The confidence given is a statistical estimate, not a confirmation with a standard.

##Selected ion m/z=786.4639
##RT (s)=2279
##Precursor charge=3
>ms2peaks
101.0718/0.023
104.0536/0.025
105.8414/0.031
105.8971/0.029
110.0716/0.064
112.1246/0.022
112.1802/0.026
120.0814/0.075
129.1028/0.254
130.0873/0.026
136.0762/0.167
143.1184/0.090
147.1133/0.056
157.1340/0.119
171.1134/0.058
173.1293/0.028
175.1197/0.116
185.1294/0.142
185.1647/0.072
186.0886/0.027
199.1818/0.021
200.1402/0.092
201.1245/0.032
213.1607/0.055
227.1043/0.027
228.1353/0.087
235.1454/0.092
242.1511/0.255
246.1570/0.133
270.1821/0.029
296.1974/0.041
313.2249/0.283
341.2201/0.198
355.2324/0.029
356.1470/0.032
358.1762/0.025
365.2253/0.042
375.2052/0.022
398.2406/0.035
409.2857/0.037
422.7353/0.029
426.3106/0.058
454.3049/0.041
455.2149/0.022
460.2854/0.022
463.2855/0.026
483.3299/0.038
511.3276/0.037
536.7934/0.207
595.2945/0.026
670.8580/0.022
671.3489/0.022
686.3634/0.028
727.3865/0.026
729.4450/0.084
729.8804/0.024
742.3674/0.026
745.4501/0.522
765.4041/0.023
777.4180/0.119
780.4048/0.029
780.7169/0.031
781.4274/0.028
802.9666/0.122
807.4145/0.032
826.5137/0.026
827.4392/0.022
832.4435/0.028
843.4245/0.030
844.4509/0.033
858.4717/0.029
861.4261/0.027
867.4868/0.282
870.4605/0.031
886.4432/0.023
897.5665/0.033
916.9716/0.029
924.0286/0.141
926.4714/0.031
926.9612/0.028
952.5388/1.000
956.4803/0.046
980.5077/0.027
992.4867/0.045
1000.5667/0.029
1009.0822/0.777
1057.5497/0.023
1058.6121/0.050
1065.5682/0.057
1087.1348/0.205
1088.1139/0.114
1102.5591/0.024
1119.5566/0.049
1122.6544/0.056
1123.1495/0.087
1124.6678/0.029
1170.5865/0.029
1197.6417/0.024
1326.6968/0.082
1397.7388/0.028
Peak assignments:
ion	m/z
y1 +R	175.12
y4 +TAL	460.29
y8	826.51
y14++	745.45
y15++ +D	802.97
y16++ +E	867.49
y17++ +I	924.03
y18++ +G	952.54
y19++ +L	1009.08
y20++ +V	1058.61
y21++ +G	1087.13
y22++ +A	1122.65
b2 +LA	185.13
b3 +G	242.15
b4 +V	341.22
b5 +L	454.30
b6 +G	511.33
y19-NH3++	1000.57
a2	157.13
a4	313.22
a5	426.31
a6	483.33
internal LG-CO	143.12
internal LG	171.11
internal VT-CO	173.13
internal VL-CO	185.16
internal VT	201.12
internal VL	213.16
internal PE	227.10
internal AGV	228.14
internal GVL	270.18
internal IEDP	455.21
y22++ isotope	1123.15
Putative peptide: LAGVLGIEDPLRPEAPAVVTALR (confidence 0.99)
Modified residues: none | Calculated mass: 2356.3478 Da | Matched intensity: 62% | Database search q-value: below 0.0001 | From protein: P-type Zn(2+) transporter (DVU_3332, Q725U3) | Organism: Nitratidesulfovibrio vulgaris | Measured neutral mass: 2356.370 Da

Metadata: Species listed for the study: Nitratidesulfovibrio vulgaris str. Hildenborough and Methanococcus maripaludis S2. The peptides result from digestion with trypsin. The instrument was Orbitrap Exploris 480, and the fragmentation method was HCD.